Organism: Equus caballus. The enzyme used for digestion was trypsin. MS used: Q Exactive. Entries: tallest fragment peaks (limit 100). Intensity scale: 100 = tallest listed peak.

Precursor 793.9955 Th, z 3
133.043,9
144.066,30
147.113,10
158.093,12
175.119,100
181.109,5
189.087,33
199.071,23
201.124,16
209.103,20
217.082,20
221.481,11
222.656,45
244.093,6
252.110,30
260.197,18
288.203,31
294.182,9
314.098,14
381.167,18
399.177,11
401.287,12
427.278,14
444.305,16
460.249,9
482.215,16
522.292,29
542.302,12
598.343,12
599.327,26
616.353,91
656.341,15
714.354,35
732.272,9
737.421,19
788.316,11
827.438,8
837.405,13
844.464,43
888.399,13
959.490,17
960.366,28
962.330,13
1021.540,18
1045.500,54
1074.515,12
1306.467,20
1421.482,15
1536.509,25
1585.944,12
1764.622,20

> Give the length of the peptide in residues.
Length: 21 residues.

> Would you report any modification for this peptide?
Yes (carbamidomethylation on C11).

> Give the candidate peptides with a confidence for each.
DTDQDGRGDAC(cam)DDDIDGDRIR
Confidence: 0.99

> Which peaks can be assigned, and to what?
m/z 133.043: immonium C(cam)
m/z 158.093: y_1-NH3
m/z 175.119: y_1
m/z 189.087: a_2
m/z 199.071: b_2-H2O
m/z 217.082: b_2
m/z 222.656: y_3 2+
m/z 244.093: internal-DQ
m/z 288.203: y_2
m/z 314.098: b_3-H2O
m/z 427.278: y_3-NH3
m/z 444.305: y_3
m/z 542.302: y_4-NH3
m/z 598.343: y_5-H2O
m/z 599.327: y_5-NH3
m/z 616.353: y_5
m/z 714.354: y_6-NH3
m/z 788.316: b_7
m/z 827.438: y_7-NH3
m/z 844.464: y_7
m/z 959.490: y_8
m/z 960.366: b_9
m/z 1074.515: y_9
m/z 1306.467: b_12
m/z 1421.482: b_13
m/z 1536.509: b_14
m/z 1764.622: b_16

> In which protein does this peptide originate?
Cartilage oligomeric matrix protein (COMP, F6U3D3), residues 365 to 385.